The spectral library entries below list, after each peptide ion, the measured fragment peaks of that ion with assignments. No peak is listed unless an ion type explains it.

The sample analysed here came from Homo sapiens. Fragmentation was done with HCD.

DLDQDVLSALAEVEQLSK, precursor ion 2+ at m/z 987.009
129.102 112 y1-H2O
201.124 739 a2
229.119 726 b2
234.145 296 y2
300.155 175 internal AEV
326.133 123 b3-H2O
343.161 194 internal QDV
344.145 431 b3
347.229 240 y3
357.177 302 internal LDQ
359.120 999 internal DQD
458.188 320 internal DQDV
458.260 180 y4-NH3
472.200 318 b4
475.288 441 y4
587.231 755 b5
604.330 466 y5
686.298 254 b6
703.399 356 y6
Match confidence: very strong, 99%

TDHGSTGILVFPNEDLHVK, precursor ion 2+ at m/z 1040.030
110.071 999 immonium H
195.087 122 internal HG
209.140 194 internal HV-CO
225.098 174 internal DH-CO
237.135 303 internal HV
246.181 187 y2
251.150 225 internal LH
253.094 123 internal DH
326.146 280 a3
336.131 270 b3-H2O
354.141 682 b3
383.240 748 y3
393.152 174 b4-H2O
411.162 372 b4
456.172 384 internal PNED
480.184 273 b5-H2O
496.324 599 y4
498.193 225 b5
569.256 192 internal PNEDL
581.231 203 b6-H2O
599.243 163 b6
611.352 178 y5
638.253 252 b7-H2O
656.263 348 b7
706.316 467 internal PNEDLH
741.352 382 a8
751.336 369 b8-H2O
769.347 698 b8
963.487 227 b10-H2O
1080.542 129 y9-H2O
Match confidence: very strong, 99%

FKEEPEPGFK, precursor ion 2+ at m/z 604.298
120.081 391 immonium F
129.102 917 y1-H2O
130.086 64 y1-NH3
147.112 85 y1
155.081 69 internal PG
227.103 45 internal EP
259.144 46 b2-NH3
276.170 216 b2
294.180 73 y2
302.150 88 internal PGF
324.152 13 internal PEP
351.202 30 y3
381.176 16 internal PEPG
387.200 47 b3-H2O
405.211 107 b3
430.245 84 y4-H2O
448.254 999 y4
516.245 32 b4-H2O
522.260 13 y9-NH3^2
528.246 35 internal PEPGF
530.770 67 y9^2
534.255 48 b4
559.288 16 y5-H2O
577.299 13 y5
656.342 17 y6-H2O
674.349 460 y6
785.381 154 y7-H2O
803.392 85 y7
914.424 130 b8
932.430 366 y8
1060.531 13 y9
Match confidence: strong, 90%

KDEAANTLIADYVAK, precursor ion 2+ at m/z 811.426
129.102 987 y1-H2O
130.087 274 y1-NH3
136.076 651 immonium Y
147.113 491 y1
200.140 245 y2-H2O
201.124 192 y2-NH3
218.150 999 y2
226.119 219 b2-H2O
244.129 304 b2
316.114 96 internal DEA
317.219 300 y3
355.160 88 b3-H2O
373.170 91 b3
422.213 88 b8^2
426.198 92 b4-H2O
444.208 217 b4
478.757 94 b9^2
480.281 513 y4
487.254 78 a5
515.246 260 b5
571.789 95 b11^2
595.311 210 y5
666.342 660 y6
730.334 78 b7
779.427 488 y7
802.416 212 prec-H2O^2
802.902 286 prec-NH3^2
843.426 446 b8
892.511 259 y8
956.499 261 b9
993.566 235 y9
1027.538 98 b10
1090.575 71 y10-NH3
1107.600 481 y10
1142.577 666 b11
1178.633 275 y11
1249.675 217 y12
1305.637 288 b12
1378.724 86 y13
1379.738 91 y13 13C
1404.692 222 b13
1475.726 72 b14
1493.743 256 y14
Match confidence: very strong, 99%

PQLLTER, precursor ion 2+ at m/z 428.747
112.087 15 immonium R-NH3
158.092 44 y1-NH3
175.119 318 y1
198.123 141 a2
199.180 16 internal LL-CO
203.102 14 internal TE-CO
209.092 16 b2-NH3
214.154 18 internal QL-CO
226.118 526 b2
227.174 19 internal LL
231.097 49 internal TE
242.149 14 internal QL
287.133 32 y2-NH3
304.161 57 y2
339.202 103 b3
371.215 94 y6-H2O^2
388.181 83 y3-NH3
405.208 179 y3
420.233 77 prec-NH3^2
500.282 34 y4-H2O
501.267 37 y4-NH3
518.292 408 y4
613.365 29 y5-H2O
614.352 44 y5-NH3
631.375 999 y5
742.410 327 y6-NH3
759.434 395 y6
Match confidence: very strong, 99%